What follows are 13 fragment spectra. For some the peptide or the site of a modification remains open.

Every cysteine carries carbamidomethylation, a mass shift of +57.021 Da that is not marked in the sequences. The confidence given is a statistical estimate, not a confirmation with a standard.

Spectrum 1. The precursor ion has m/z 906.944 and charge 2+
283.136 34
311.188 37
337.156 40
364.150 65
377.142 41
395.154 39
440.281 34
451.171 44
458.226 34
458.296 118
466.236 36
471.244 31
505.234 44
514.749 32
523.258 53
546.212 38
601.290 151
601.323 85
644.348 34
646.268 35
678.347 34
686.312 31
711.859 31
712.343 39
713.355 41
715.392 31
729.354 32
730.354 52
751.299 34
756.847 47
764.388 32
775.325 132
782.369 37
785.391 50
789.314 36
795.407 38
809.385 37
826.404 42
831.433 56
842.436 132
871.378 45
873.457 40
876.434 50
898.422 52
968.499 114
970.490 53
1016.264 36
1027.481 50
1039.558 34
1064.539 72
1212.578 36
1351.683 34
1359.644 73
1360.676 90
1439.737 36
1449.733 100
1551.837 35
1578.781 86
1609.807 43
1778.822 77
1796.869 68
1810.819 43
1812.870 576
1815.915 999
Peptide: AYEAQT(-18.01)EPVLQYYQK [outside chance]; else AYEAQTE(-18.01)PVLQYYQK [outside chance]
Positional isomers that this scan does not fully resolve.
Fragment matches, taking the likeliest candidate:
* 364.150 = b3
* 546.212 = b5-NH3
* 601.290 = y4
* 729.354 = y5
* 775.325 = b7
* 842.436 = y6
* 898.422 = p-NH3++
* 1212.578 = b11
* 1360.676 = y11-H2O
* 1449.733 = y12
* 1578.781 = y13
* 1812.870 = p

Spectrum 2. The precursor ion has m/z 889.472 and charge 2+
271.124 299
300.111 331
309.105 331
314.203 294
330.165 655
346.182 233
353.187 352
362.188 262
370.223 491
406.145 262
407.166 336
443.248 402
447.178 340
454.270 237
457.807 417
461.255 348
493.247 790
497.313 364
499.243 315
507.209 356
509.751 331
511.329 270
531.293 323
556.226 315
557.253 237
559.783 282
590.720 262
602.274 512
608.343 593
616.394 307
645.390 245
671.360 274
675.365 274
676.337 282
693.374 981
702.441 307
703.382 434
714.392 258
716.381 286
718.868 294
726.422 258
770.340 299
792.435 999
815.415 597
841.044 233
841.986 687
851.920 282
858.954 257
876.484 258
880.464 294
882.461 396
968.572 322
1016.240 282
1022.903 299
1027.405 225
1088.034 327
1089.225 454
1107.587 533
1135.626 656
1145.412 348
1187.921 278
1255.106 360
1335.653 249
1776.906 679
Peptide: TDLLLDDSLVSLFGNR [probable]
Fragment matches:
* 330.165 = b3
* 346.182 = y3
* 443.248 = b4
* 493.247 = y4
* 671.360 = b6
* 675.365 = y6-H2O
* 676.337 = y6-NH3
* 693.374 = y6
* 716.381 = y13-NH3++
* 792.435 = y7
* 880.464 = p-H2O++
* 1107.587 = y10

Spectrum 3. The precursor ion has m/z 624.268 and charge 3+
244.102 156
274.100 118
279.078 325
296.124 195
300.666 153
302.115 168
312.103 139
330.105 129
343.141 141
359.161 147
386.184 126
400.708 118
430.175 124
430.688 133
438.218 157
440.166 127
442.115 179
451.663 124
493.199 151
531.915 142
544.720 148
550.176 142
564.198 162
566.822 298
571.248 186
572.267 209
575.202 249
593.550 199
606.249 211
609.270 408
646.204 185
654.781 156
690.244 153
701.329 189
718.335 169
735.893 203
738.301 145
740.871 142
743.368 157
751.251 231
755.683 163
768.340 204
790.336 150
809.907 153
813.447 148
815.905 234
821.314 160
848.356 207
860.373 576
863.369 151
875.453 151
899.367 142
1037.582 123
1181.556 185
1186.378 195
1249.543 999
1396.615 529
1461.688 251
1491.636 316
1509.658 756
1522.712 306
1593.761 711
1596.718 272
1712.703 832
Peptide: SADSNSYWVHNSSEMR via the M+1 peak [outside chance]
Fragment matches:
* 274.100 = b3
* 430.688 = y7++
* 571.248 = y14+++
* 609.270 = y5
* 654.781 = y10++
* 790.336 = y13-NH3++
* 860.373 = y7
* 1491.636 = y12-H2O
* 1509.658 = y12
* 1596.718 = y13

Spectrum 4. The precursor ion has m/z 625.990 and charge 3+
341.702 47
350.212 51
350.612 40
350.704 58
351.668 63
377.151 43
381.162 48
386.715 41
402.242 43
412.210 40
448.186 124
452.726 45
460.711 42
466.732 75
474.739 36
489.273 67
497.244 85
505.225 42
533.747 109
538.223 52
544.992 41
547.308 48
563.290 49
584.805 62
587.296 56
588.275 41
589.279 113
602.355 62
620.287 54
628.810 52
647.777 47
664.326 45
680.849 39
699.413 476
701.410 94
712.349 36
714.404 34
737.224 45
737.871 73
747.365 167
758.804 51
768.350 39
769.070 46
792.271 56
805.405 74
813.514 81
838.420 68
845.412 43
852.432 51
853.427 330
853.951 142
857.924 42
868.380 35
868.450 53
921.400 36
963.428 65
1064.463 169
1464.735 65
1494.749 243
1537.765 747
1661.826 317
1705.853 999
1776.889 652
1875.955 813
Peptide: VAPAPAGVFTDIPISNIR + a calcium ion in place of two protons (+37.947 Da) (site open) [uncertain]
Fragment matches:
* 341.702 = y6-NH3++
* 350.212 = y6++
* 402.242 = y3
* 489.273 = y4
* 602.355 = y5
* 699.413 = y6
* 712.349 = y13-NH3++
* 853.427 = y16++
* 1064.463 = b11
* 1537.765 = y14
* 1705.853 = y16
* 1776.889 = y17
* 1875.955 = p

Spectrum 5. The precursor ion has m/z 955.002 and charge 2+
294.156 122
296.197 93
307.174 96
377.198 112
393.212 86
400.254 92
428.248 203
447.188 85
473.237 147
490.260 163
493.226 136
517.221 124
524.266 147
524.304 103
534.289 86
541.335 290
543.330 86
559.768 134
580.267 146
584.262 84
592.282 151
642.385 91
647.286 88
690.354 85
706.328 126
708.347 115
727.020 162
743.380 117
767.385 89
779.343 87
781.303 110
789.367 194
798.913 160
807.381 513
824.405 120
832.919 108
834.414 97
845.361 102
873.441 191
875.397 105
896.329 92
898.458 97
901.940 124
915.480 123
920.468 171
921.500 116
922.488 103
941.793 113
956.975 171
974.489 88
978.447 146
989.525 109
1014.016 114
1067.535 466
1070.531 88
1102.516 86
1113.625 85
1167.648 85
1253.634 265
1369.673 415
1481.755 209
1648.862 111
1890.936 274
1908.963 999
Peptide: LLSNIN(+0.98)SVFLTNTNTEK [secure]
Fragment matches:
* 296.197 = b3-H2O
* 377.198 = y3
* 400.254 = a4
* 428.248 = b4
* 473.237 = y4-H2O
* 524.304 = b5-NH3
* 541.335 = b5
* 592.282 = y5
* 706.328 = y6
* 743.380 = b7
* 789.367 = y7-H2O
* 807.381 = y7
* 832.919 = y15-H2O++
* 898.458 = y16++
* 920.468 = y8
* 989.525 = b9
* 1067.535 = y9
* 1253.634 = y11
* 1481.755 = y13

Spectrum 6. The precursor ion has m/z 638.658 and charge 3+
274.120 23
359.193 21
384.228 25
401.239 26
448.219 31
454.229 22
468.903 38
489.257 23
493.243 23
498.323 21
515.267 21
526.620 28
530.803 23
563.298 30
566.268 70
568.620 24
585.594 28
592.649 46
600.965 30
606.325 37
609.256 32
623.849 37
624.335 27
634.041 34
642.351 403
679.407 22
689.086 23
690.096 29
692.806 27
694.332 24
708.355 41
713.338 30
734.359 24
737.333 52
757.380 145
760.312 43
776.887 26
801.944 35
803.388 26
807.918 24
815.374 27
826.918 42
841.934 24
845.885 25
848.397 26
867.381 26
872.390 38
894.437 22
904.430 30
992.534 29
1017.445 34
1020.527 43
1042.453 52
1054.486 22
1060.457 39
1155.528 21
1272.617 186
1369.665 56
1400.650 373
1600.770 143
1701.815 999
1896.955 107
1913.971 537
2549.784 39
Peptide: LVTSIGDVVNHDPVVGDR, carrying a sodium ion in place of a proton (+21.982 Da) at an undetermined site [probable]
Fragment matches:
* 359.193 = int. TSIG
* 401.239 = b4
* 600.965 = y17+++
* 624.335 = y6-H2O
* 642.351 = y6
* 708.355 = b7
* 757.380 = y7
* 894.437 = y8
* 992.534 = a10
* 1020.527 = b10
* 1272.617 = b12
* 1369.665 = b13
* 1400.650 = y13
* 1600.770 = y15
* 1701.815 = y16
* 1913.971 = p

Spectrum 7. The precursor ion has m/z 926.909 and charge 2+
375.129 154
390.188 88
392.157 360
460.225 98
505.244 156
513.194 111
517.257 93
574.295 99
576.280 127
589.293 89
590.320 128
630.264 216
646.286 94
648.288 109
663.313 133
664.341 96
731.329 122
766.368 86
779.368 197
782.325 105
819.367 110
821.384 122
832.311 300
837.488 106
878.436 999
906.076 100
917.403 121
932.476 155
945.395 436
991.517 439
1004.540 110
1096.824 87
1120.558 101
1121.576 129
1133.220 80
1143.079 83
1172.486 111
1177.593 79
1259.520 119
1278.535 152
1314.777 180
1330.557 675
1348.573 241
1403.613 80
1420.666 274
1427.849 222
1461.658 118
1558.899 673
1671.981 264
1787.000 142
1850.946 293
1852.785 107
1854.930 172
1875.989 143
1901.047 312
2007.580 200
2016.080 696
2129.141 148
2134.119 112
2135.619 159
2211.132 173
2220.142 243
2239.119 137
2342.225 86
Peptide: YFDSFGDLSSASAIMGNA [probable]
Fragment matches:
* 375.129 = y4-NH3
* 392.157 = y4
* 505.244 = y5
* 513.194 = b4
* 576.280 = y6
* 646.286 = y7-NH3
* 663.313 = y7
* 821.384 = y9
* 832.311 = b7
* 917.403 = a8
* 945.395 = b8
* 1172.486 = b11-H2O
* 1259.520 = b12-H2O
* 1330.557 = b13-H2O
* 1348.573 = b13
* 1461.658 = b14

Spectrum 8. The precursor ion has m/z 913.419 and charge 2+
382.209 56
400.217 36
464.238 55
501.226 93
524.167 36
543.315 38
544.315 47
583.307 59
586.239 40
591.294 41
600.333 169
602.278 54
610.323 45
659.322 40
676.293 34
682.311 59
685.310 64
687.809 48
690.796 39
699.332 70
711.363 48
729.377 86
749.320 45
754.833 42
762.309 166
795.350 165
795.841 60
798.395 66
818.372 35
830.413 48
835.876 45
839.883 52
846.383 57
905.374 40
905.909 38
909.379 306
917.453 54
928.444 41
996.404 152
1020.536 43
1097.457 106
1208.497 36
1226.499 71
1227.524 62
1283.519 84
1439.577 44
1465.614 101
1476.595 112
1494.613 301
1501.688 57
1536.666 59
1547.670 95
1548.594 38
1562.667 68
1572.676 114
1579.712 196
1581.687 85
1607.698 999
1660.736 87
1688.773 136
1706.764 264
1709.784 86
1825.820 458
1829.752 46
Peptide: AADKDTCFSTEGPNLVT [secure]
Fragment matches:
* 382.209 = int. GPNL
* 501.226 = b5
* 543.315 = y5
* 583.307 = y6-NH3
* 600.333 = y6
* 602.278 = b6
* 690.796 = b13++
* 711.363 = y7-H2O
* 729.377 = y7
* 762.309 = b7
* 795.350 = b15-H2O++
* 795.841 = b15-NH3++
* 909.379 = b8
* 917.453 = y9
* 996.404 = b9
* 1097.457 = b10
* 1208.497 = b11-H2O
* 1226.499 = b11
* 1283.519 = b12
* 1476.595 = b14-H2O
* 1494.613 = b14
* 1579.712 = a15
* 1607.698 = b15
* 1688.773 = b16-H2O
* 1706.764 = b16
* 1825.820 = p

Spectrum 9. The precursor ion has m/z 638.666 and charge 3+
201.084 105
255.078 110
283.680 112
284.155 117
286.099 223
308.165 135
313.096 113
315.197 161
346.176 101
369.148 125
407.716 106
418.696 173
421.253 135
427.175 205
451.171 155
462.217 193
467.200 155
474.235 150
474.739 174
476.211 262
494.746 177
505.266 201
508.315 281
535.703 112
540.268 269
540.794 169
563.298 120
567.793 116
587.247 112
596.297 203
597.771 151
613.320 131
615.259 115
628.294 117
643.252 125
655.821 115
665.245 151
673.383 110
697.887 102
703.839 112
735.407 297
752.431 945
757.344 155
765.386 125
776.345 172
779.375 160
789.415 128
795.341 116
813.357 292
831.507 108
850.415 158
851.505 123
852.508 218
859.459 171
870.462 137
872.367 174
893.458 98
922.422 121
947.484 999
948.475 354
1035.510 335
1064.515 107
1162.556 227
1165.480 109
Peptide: SSEAMHLGHLVPFIFTK [favoured]
Fragment matches:
* 286.099 = b3-H2O
* 421.253 = int. LGHL
* 508.315 = y4
* 615.259 = a6
* 643.252 = b6
* 703.839 = b13++
* 735.407 = y6-NH3
* 752.431 = y6
* 795.341 = b8-H2O
* 813.357 = b8
* 851.505 = y7
* 870.462 = y15++
* 1162.556 = b11

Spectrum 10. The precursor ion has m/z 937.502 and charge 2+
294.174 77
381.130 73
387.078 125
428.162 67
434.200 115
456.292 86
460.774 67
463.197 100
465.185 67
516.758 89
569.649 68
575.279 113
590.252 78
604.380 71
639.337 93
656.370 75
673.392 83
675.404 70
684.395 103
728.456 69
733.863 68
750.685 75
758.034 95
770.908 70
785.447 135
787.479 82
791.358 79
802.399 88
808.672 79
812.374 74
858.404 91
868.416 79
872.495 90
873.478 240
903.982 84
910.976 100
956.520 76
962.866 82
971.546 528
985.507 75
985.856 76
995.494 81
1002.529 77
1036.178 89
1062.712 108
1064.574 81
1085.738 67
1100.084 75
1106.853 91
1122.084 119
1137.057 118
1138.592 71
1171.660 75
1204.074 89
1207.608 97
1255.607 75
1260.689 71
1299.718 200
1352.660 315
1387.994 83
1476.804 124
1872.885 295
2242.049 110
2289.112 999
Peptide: AENFIQSIVSTVEPALR [probable]
Fragment matches:
* 456.292 = y4
* 575.279 = b5
* 684.395 = y6
* 785.447 = y7
* 971.546 = y9
* 1171.660 = y11
* 1299.718 = y12

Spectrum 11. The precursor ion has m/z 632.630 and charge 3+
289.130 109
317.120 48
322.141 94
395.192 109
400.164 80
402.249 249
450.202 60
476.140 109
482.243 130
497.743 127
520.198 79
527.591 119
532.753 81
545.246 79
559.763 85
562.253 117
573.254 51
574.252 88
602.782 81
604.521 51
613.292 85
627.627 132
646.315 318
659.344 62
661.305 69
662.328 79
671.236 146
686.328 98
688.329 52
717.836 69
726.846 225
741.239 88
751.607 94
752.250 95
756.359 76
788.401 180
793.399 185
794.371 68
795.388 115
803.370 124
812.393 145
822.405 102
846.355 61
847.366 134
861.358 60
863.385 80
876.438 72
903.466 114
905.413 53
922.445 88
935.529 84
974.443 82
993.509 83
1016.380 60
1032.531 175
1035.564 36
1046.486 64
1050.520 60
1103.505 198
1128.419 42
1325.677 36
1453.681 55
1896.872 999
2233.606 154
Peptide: DAEKELCKEFEN(+0.98)QVR [probable]
Fragment matches:
* 402.249 = y3
* 573.254 = b5
* 646.315 = y5
* 662.328 = y10++
* 686.328 = b6
* 717.836 = y11-H2O++
* 726.846 = y11++
* 793.399 = y6
* 846.355 = b7
* 905.413 = y7-NH3
* 922.445 = y7
* 974.443 = b8
* 1032.531 = y8-H2O
* 1050.520 = y8
* 1103.505 = b9

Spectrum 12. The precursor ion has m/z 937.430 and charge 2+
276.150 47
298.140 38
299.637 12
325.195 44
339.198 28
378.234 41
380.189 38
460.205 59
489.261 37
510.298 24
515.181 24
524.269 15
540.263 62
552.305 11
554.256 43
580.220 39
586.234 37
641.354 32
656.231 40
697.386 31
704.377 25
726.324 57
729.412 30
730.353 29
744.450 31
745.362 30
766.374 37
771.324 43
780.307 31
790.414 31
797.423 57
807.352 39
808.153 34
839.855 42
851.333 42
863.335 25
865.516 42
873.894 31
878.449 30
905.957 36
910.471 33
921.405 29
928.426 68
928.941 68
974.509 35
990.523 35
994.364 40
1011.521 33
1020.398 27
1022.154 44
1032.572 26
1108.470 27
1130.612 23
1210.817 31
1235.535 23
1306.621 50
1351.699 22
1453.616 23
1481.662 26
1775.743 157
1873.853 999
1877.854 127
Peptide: VPAELEQIMDSDTFEK and a sodium ion in place of a proton (+21.982 Da), position not fixed by the fragments [uncertain]
Fragment matches:
* 276.150 = y2
* 510.298 = b5
* 524.269 = y4
* 726.324 = y6
* 863.335 = y7
* 928.426 = p-H2O++
* 994.364 = y8
* 1011.521 = b9
* 1235.535 = b11

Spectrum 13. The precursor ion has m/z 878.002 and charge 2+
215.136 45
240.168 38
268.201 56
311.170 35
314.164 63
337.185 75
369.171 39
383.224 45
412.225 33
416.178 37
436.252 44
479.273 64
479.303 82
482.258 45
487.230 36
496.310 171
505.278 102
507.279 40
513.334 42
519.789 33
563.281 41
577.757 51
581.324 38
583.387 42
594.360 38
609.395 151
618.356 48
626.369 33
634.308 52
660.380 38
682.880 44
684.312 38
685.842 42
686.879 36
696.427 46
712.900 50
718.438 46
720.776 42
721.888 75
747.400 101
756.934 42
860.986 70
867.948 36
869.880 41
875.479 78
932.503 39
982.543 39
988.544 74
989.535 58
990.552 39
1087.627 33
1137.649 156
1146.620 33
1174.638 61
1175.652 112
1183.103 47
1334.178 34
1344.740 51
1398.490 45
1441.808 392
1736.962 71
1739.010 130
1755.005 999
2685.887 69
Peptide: (+26.02)-KLDILSNDLVINMLK [uncertain]
Fragment matches:
* 268.201 = b2
* 383.224 = b3
* 496.310 = b4
* 505.278 = y4
* 519.789 = b9++
* 609.395 = b5
* 618.356 = y5
* 682.880 = b12++
* 696.427 = b6
* 1137.649 = b10
* 1146.620 = y10
* 1755.005 = p

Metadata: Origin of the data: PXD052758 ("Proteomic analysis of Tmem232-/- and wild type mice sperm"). Species sampled: Mus musculus. Digestion protease: trypsin. Mass spectrometer: timsTOF Pro. Fragment peaks have been charge-reduced to 1+ wherever their charge could be determined.